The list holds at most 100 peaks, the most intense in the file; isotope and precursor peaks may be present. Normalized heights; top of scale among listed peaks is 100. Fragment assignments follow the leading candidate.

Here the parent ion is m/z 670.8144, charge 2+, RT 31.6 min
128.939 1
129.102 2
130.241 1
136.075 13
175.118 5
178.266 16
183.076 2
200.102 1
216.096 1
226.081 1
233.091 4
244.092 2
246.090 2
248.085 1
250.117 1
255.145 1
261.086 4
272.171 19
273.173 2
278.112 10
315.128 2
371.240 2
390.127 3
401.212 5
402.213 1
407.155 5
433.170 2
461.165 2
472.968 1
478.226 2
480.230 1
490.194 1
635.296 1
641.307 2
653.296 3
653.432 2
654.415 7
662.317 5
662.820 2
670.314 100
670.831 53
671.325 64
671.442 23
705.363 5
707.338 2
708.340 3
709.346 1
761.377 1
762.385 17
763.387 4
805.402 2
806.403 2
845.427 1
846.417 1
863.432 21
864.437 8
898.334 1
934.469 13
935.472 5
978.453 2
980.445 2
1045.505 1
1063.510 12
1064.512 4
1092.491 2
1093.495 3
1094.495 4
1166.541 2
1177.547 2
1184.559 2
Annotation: imm. Y = 136.075 | y1 = 175.118 | int(TGG) = 216.096 | int(NE-H2O) = 226.081 | int(NE) = 244.092 | a2 = 250.117 | y2-NH3 = 255.145 | b2-NH3 = 261.086 | y2 = 272.171 | y2 isotope = 273.173 | b2 = 278.112 | int(NEA) = 315.128 | y3 = 371.240 | b3-NH3 = 390.127 | b3 = 407.155 | b4-NH3 = 461.165 | y6 = 705.363 | y7 = 762.385 | y7 isotope = 763.387 | y8-H2O = 845.427 | y8 = 863.432 | y8 isotope = 864.437 | y9 = 934.469 | y9 isotope = 935.472 | y10-H2O = 1045.505 | y10 = 1063.510 | y10 isotope = 1064.512 | y11 = 1177.547
Best candidate: YNEATGGNYVPR
Confidence: near certain
Formula: C58H85N17O20 | Calculated monoisotopic mass: 1339.6157 Da | Precursor error: -1.1 ppm | Intensity explained: 33% | From protein: Tubulin beta chain (TUBB4A, A0A096NWZ7) | Precursor neutral mass: 1339.614 Da | Termini: one end was not made by the enzyme | Stretches of unproven order: G7-Y9

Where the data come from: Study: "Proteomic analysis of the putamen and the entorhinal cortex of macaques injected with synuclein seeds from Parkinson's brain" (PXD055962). The sample: organism: Papio (baboon). The digestion used trypsin. Recorded with HCD fragmentation (instrument: Orbitrap Fusion Lumos).